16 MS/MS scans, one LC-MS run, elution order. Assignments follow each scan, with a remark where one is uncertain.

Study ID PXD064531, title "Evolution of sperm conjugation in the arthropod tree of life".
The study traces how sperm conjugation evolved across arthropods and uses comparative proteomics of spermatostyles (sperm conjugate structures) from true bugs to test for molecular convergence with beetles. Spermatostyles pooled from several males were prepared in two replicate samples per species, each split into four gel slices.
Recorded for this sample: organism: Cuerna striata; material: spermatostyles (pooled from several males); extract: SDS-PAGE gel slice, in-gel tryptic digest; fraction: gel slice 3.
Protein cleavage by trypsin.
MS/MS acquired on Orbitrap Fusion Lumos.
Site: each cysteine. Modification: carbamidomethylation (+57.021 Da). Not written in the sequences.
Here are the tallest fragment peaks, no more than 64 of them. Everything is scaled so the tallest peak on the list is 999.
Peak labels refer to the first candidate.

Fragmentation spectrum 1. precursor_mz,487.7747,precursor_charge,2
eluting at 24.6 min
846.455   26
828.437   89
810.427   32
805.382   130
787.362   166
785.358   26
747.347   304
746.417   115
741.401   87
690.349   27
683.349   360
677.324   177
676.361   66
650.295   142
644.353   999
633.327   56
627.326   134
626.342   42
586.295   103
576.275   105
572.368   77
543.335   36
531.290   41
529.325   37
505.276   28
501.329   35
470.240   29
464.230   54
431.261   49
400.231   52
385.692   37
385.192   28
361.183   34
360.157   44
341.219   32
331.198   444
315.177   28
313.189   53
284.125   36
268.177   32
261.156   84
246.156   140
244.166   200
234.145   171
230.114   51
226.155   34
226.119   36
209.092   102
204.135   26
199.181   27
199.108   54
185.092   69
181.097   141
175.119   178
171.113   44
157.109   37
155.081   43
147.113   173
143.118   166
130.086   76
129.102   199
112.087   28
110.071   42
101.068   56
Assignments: y1 = 147.113; y2 = 234.145; y3 = 331.198; y6 = 690.349; b4 = 529.325; b5 = 644.353; b6 = 741.401; b7 = 828.437; y1-H2O = 129.102; y1-NH3 = 130.086; y3-H2O = 313.189; b2-NH3 = 268.177; b5-H2O = 626.342; b5-NH3 = 627.326; b7-H2O = 810.427; a4 = 501.329; internal PFD = 360.157; immonium R-NH3 = 112.087
Shortlist:
1. RKPFDPSK	99%

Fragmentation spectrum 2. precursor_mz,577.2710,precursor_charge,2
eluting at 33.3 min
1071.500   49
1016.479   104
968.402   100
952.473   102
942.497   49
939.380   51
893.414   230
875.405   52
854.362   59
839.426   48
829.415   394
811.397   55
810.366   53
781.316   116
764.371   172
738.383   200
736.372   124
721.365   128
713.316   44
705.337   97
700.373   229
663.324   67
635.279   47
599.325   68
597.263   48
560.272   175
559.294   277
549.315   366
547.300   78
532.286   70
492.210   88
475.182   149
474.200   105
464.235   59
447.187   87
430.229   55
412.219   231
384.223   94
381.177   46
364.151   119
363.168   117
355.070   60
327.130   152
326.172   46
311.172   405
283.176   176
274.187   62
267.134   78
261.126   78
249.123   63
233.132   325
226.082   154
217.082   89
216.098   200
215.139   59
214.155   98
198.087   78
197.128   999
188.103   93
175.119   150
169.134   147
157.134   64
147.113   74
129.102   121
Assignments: y1 = 175.119; y6 = 663.324; y7 = 764.371; y8 = 893.414; b2 = 261.126; y6-CH4SO = 599.325; y7-CH4SO = 700.373; y8-CH4SO = 829.415; y8-H2O = 875.405; y9-CH4SO = 942.497; b2-CH4SO = 197.128; b3-CH4SO = 326.172; a2 = 233.132
Shortlist:
1. M(ox)IETGM(ox)NVAR	90%

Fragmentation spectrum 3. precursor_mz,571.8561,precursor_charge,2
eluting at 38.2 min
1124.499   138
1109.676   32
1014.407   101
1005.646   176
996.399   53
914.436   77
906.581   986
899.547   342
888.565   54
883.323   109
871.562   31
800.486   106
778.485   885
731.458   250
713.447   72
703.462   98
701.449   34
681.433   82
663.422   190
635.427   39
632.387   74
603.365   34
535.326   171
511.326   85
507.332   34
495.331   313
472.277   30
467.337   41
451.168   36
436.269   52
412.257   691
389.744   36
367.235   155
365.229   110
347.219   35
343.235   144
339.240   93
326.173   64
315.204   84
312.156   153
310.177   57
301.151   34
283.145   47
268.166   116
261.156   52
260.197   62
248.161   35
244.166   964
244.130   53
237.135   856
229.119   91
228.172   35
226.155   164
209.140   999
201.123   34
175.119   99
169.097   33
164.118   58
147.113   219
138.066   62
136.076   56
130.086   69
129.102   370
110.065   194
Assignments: y1 = 147.113; y2 = 244.166; y3 = 315.204; y4 = 412.257; y5 = 511.326; y7 = 681.433; y8 = 778.485; y8^2 = 389.744; y9 = 906.581; y10 = 1005.646; b2 = 237.135; b3 = 365.229; b6 = 632.387; b7 = 731.458; b9 = 899.547; y1-H2O = 129.102; y1-NH3 = 130.086; y2-H2O = 226.155; b3-H2O = 347.219; b7-H2O = 713.447; a2 = 209.140; a7 = 703.462; internal PA = 169.097; internal VK = 228.172; internal PGL = 268.166; internal PGLV = 367.235; internal PGLVPA = 535.326
Shortlist:
1. HVKPGLVPAPK	99%

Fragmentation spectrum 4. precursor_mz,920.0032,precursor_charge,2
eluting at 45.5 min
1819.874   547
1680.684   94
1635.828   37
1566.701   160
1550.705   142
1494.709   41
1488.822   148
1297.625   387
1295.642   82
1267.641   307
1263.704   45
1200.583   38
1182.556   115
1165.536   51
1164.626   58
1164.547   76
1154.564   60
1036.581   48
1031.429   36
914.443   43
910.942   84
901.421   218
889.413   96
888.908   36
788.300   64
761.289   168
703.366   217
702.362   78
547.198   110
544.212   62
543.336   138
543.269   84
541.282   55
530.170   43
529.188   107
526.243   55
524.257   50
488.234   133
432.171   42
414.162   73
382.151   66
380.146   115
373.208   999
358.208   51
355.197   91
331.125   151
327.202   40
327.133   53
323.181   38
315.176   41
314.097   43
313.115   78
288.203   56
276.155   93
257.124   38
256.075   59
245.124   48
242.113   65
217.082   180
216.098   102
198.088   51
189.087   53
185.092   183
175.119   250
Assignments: y1 = 175.119; y2 = 288.203; y10 = 1036.581; y11 = 1164.626; y12 = 1263.704; y14 = 1488.822
Shortlist:
1. VGGHPQVQGVVTPHGTIR	90%

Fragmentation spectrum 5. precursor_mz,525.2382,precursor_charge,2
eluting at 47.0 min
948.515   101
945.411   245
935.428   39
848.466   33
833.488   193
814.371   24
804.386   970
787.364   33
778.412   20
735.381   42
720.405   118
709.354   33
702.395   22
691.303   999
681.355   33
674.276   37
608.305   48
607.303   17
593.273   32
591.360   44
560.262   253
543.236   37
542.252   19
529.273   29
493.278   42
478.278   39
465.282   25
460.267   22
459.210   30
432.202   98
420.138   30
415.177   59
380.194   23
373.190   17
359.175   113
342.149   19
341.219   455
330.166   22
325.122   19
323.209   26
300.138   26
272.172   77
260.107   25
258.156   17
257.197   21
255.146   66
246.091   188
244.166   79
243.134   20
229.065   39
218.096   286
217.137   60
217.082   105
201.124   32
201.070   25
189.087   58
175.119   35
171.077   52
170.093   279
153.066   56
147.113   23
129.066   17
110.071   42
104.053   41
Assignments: y1 = 175.119; y2 = 272.172; y3 = 432.202; y4 = 560.262; y5 = 691.303; y6 = 804.386; y7 = 935.428; b2 = 246.091; b3 = 359.175; y2-NH3 = 255.146; y3-NH3 = 415.177; y4-H2O = 542.252; y4-NH3 = 543.236; y5-NH3 = 674.276; y6-NH3 = 787.364; b2-NH3 = 229.065; b3-NH3 = 342.149; a2 = 218.096; internal MQ = 260.107; internal IMQ = 373.190; internal MQC = 420.138; immonium M = 104.053
Shortlist:
1. NMIMQCPR	99%

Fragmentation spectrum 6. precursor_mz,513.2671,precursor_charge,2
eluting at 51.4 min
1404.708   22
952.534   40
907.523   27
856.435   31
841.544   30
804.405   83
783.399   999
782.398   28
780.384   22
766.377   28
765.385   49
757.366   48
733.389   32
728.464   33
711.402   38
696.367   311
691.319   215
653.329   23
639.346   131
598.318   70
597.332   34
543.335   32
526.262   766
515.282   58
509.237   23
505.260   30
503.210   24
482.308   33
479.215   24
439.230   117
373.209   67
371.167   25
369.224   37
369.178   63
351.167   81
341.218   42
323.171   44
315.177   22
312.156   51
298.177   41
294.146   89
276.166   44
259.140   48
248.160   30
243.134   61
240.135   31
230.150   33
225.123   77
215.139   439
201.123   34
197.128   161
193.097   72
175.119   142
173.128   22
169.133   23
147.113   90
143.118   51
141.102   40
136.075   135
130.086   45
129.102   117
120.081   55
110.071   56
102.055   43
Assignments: y1 = 175.119; y2 = 276.166; y3 = 439.230; y4 = 526.262; y5 = 639.346; y6 = 696.367; y7 = 783.399; b2 = 243.134; y2-NH3 = 259.140; y4-NH3 = 509.237; y7-H2O = 765.385; y7-NH3 = 766.377; b2-H2O = 225.123; b3-H2O = 312.156; b4-H2O = 369.178; a1 = 102.055; a2 = 215.139; internal LS-CO = 173.128; internal LS = 201.123; immonium Y = 136.075
Shortlist:
1. ELSGISYTR	99%

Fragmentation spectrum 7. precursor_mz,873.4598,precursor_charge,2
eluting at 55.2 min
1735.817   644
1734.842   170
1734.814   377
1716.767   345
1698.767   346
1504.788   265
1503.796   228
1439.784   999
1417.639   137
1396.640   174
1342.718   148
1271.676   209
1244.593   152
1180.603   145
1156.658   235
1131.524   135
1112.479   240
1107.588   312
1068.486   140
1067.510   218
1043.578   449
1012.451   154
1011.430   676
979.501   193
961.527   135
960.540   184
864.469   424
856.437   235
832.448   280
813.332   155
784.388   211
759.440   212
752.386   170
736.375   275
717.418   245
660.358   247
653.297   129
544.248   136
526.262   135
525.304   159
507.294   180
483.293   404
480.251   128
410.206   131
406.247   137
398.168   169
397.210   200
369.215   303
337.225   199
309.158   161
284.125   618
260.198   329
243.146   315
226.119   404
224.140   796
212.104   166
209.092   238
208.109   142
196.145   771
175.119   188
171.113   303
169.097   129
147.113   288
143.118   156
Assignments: y1 = 147.113; y2 = 260.198; y6 = 717.418; y7 = 832.448; y8 = 960.540; y9 = 1107.588; y13 = 1503.796; y13^2 = 752.386; b2 = 243.146; b5 = 526.262; y9-CH4SO = 1043.578; y10-CH4SO = 1156.658; y12-CH4SO = 1342.718; y13-CH4SO = 1439.784; b2-NH3 = 226.119; p-H2O^2 = 864.469; y13 M+1 = 1504.788
Shortlist:
1. KNPADIM(ox)KDTENILK	99%

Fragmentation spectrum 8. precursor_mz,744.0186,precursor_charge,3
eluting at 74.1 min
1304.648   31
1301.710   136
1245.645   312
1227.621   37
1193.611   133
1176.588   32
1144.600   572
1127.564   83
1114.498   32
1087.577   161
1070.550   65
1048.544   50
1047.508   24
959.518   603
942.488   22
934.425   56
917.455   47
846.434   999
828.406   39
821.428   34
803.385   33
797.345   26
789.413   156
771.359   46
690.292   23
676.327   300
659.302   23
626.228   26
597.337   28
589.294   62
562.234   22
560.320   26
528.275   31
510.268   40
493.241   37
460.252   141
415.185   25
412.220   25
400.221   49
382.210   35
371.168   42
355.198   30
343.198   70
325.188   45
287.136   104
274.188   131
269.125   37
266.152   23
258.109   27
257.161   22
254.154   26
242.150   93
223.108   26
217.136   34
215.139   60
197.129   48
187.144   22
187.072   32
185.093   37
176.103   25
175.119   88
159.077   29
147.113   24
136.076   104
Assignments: y1 = 147.113; y4 = 560.320; y6 = 821.428; y9 = 1193.611; b5 = 626.228; y9-NH3 = 1176.588; y10-NH3 = 1304.648; a2 = 223.108; immonium Y = 136.076
Shortlist:
1. YSNNM(ox)PSVQPFQFNHYIK	90%
Likely also present: GALTGQLGLSEGEVR (2+), giving y1 = 175.119; b3 = 242.150; y2 = 274.188; b4 = 343.198; b5 = 400.221; y4 = 460.252; b6 = 528.275; y5 = 589.294; y6 = 676.327; y7 = 789.413; y8 = 846.434; y9 = 959.518; y10 = 1087.577; y11 = 1144.600; y12 = 1245.645

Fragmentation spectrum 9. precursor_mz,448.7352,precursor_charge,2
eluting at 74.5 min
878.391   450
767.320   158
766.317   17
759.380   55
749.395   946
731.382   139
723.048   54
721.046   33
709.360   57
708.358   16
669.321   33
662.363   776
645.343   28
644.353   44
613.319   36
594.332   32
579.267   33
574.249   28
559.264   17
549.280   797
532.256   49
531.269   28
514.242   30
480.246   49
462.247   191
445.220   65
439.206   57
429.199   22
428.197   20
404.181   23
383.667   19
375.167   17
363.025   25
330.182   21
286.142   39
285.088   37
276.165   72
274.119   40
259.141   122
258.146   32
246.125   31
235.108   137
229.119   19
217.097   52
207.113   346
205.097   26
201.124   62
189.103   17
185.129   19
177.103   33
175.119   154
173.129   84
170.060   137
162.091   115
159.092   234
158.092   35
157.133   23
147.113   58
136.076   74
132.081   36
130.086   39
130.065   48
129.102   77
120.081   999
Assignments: y1 = 175.119; y2 = 276.165; y3 = 462.247; y4 = 549.280; y5 = 662.363; y6 = 749.395; b2 = 235.108; y1-NH3 = 158.092; y2-NH3 = 259.141; y3-NH3 = 445.220; y4-H2O = 531.269; y4-NH3 = 532.256; y5-H2O = 644.353; y5-NH3 = 645.343; y6-H2O = 731.382; b2-H2O = 217.097; b3-H2O = 330.182; a2 = 207.113; internal SL-CO = 173.129; internal SL = 201.124; internal SW-CO = 246.125; internal SW = 274.119; internal SWT = 375.167; immonium F = 120.081; immonium W = 159.092
Shortlist:
1. FSLSWTR	99%

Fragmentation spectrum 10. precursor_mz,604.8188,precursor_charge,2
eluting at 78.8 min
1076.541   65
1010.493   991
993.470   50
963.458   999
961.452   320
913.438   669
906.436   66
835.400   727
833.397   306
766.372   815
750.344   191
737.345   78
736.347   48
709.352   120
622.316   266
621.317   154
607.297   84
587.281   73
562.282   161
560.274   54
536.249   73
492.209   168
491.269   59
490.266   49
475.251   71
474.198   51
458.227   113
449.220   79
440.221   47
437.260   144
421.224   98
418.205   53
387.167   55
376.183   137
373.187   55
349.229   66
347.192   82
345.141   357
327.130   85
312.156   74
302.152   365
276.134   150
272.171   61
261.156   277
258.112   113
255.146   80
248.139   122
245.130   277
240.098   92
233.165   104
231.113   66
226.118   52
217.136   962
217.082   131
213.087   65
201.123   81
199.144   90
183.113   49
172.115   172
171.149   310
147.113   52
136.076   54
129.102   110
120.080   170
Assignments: y1 = 147.113; y2 = 261.156; y3 = 376.183; y4 = 475.251; y5 = 562.282; y6 = 709.352; y7 = 766.372; y8 = 913.438; y9 = 1010.493; b2 = 199.144; y1-H2O = 129.102; y4-NH3 = 458.227; y9-NH3 = 993.470; a2 = 171.149; internal PFG = 302.152; internal PFGF = 449.220; internal PFGFS = 536.249; immonium F = 120.080
Shortlist:
1. VVPFGFSVDNK	99%

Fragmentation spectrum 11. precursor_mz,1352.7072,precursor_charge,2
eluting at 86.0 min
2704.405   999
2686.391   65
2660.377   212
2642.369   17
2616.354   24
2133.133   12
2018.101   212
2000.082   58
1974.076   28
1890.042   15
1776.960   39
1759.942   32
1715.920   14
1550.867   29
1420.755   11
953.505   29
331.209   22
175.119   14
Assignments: y1 = 175.119; y3 = 331.209; y9 = 953.505; y14 = 1550.867; y16 = 1776.960; y17 = 1890.042; y18 = 2018.101; y19 = 2133.133; y13-NH3 = 1420.755; y16-NH3 = 1759.942; y18-H2O = 2000.082; p = 2704.405
Shortlist:
1. TGVGWADQLPEIQVTRPTPTPEGVR	90%

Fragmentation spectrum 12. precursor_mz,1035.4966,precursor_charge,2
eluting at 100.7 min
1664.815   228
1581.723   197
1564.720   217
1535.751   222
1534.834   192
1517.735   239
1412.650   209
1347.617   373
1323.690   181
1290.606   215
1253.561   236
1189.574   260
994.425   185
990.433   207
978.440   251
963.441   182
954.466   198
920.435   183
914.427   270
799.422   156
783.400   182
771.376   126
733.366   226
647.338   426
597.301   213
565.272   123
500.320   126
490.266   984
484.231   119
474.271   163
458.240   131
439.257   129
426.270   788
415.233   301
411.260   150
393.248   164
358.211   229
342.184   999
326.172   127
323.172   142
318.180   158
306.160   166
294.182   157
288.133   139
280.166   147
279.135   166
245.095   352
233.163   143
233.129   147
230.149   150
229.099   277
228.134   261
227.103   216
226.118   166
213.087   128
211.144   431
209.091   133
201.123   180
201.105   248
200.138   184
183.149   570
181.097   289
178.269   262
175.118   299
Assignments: y4 = 490.266; y6 = 733.366; y8 = 978.440; y10 = 1253.561; y14 = 1581.723; b2 = 229.099; b3 = 342.184; y4-CH4SO = 426.270; y7-CH4SO = 783.400; y11-CH4SO = 1290.606; y14-CH4SO = 1517.735; y14-NH3 = 1564.720; b8-H2O = 799.422; a2 = 201.105; internal GLG = 228.134; internal IFG = 318.180; internal PIF = 358.211; internal PIFG = 415.233
Shortlist:
1. MPIFGLGTFQMNNEPM(ox)VK	80%
2. MPIFGLGTFQM(ox)NNEPMVK	10%

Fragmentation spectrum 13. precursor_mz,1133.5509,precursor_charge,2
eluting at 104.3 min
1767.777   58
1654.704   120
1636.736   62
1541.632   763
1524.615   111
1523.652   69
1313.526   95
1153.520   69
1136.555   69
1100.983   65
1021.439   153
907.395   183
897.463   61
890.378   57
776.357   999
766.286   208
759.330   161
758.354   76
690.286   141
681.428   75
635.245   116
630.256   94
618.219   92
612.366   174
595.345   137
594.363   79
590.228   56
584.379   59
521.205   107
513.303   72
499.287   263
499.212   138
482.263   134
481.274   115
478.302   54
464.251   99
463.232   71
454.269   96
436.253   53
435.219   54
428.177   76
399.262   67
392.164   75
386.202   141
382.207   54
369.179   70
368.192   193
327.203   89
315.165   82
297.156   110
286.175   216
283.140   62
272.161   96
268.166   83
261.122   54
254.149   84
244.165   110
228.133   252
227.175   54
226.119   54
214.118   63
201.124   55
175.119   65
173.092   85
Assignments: y4 = 463.232; y7 = 776.357; y8 = 907.395; y9 = 1021.439; y11 = 1313.526; y13 = 1541.632; y14 = 1654.704; y15 = 1767.777; b2 = 228.133; b3 = 327.203; b5 = 499.287; b6 = 612.366; y2-NH3 = 261.122; y7-H2O = 758.354; y7-NH3 = 759.330; y8-NH3 = 890.378; y13-H2O = 1523.652; y13-NH3 = 1524.615; y14-H2O = 1636.736; b5-H2O = 481.274; b5-NH3 = 482.263; b6-H2O = 594.363; b6-NH3 = 595.345; internal TA = 173.092; internal VT = 201.124; internal NV = 214.118; internal LL = 227.175; internal VTA-H2O = 254.149; internal TAL-H2O = 268.166; internal VTA = 272.161; internal TAL = 286.175; internal NVT-H2O = 297.156; internal NVT = 315.165; internal NVTA = 386.202; internal PMY = 392.164; internal PSEN = 428.177; internal PSENA = 499.212; internal PMYE = 521.205; internal PSENAM = 630.256; internal PMYEN = 635.245; internal PMYENM = 766.286
Shortlist:
1. INVTALLPMYENMPSENAMK	99%

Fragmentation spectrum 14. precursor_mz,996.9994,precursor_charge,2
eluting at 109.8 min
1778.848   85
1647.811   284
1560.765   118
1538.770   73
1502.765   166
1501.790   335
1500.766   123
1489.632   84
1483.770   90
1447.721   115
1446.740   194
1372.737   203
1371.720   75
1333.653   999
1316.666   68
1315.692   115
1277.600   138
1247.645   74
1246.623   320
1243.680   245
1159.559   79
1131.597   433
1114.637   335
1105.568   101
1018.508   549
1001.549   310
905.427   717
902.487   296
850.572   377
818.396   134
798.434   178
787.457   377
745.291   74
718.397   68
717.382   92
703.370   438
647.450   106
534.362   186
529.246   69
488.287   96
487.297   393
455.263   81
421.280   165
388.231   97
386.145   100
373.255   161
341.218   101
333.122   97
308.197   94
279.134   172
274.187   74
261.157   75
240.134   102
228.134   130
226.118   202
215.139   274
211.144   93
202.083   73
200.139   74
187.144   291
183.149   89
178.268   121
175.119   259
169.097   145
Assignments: y1 = 175.119; y2 = 274.187; y3 = 388.231; y4 = 487.297; y6 = 703.370; y7 = 818.396; y8 = 905.427; y9 = 1018.508; y10 = 1131.597; y11 = 1246.623; y12 = 1333.653; y13 = 1446.740; y14 = 1560.765; y15 = 1647.811; y16 = 1778.848; b2 = 215.139; b5-H2O = 529.246; a2 = 187.144; internal SN = 202.083; internal MSN = 333.122
Shortlist:
1. TIMSNLSDLLSDTDVNVR	99%
Likely also present: NLILFLGDGMSIPTTTAAR (2+), giving b2 = 228.134; b3 = 341.218; y7 = 717.382; y11 = 1105.568; b13 = 1371.720

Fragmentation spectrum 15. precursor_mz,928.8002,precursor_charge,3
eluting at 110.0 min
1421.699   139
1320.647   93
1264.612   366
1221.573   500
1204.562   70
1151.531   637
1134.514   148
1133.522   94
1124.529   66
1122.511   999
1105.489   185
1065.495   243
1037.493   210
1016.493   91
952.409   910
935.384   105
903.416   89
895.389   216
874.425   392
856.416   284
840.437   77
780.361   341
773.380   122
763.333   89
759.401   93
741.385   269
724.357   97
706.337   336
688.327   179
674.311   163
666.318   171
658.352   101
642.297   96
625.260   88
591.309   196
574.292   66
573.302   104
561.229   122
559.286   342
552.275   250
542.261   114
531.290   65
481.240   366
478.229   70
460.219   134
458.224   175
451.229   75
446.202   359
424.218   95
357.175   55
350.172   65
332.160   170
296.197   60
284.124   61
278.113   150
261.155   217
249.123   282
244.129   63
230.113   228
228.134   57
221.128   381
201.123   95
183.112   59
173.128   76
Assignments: y2 = 261.155; y3 = 424.218; y4 = 481.240; y5 = 552.275; y6 = 666.318; y7 = 780.361; y8 = 895.389; y9 = 952.409; y10 = 1065.495; y11 = 1122.511; y12 = 1221.573; y13 = 1320.647; y14 = 1421.699; b2 = 249.123; b3 = 350.172; b4 = 478.229; b5 = 591.309; b6 = 706.337; b8 = 874.425; b9 = 1037.493; b10 = 1151.531; b11 = 1264.612; y2-NH3 = 244.129; y7-NH3 = 763.333; y9-NH3 = 935.384; y11-NH3 = 1105.489; y12-NH3 = 1204.562; b3-H2O = 332.160; b4-H2O = 460.219; b5-H2O = 573.302; b5-NH3 = 574.292; b6-H2O = 688.327; b8-H2O = 856.416; b10-H2O = 1133.522; b10-NH3 = 1134.514; a2 = 221.128; internal VT-CO = 173.128; internal VT-H2O = 183.112; internal VT = 201.123; internal NL = 228.134; internal TQ = 230.113; internal YN = 278.113; internal DPA = 284.124; internal QLD = 357.175; internal PAYN = 446.202; internal TQLD = 458.224; internal PAYNL = 559.286; internal PAYNLV = 658.352
Shortlist:
1. TFTQLDPAYNLVTVVGLGDNNAGYNK	99%

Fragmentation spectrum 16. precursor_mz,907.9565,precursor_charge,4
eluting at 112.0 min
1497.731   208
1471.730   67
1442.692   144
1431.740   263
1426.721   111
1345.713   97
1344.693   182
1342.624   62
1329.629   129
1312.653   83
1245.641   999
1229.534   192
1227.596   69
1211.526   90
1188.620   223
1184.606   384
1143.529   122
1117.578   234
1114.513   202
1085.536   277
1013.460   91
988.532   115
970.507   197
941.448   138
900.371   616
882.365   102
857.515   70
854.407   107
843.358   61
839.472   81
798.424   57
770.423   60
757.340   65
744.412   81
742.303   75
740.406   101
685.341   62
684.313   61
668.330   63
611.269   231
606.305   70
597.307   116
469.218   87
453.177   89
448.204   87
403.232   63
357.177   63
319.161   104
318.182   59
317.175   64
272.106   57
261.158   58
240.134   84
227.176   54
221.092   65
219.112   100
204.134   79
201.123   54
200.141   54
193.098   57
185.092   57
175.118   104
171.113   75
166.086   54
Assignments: y2 = 204.134; y3 = 319.161; y4 = 448.204; y5 = 611.269; y6 = 742.303; y7 = 843.358; y8 = 900.371; y9 = 1013.460; y10 = 1114.513; y11 = 1229.534; y12 = 1342.624; b2 = 171.113; y8-H2O = 882.365; y11-H2O = 1211.526; b3-H2O = 240.134; internal GTMY = 453.177; internal PNWA = 469.218
Shortlist:
1. GISATTTALLNQFVCKPNWALIDTLGTMYEDGK	90%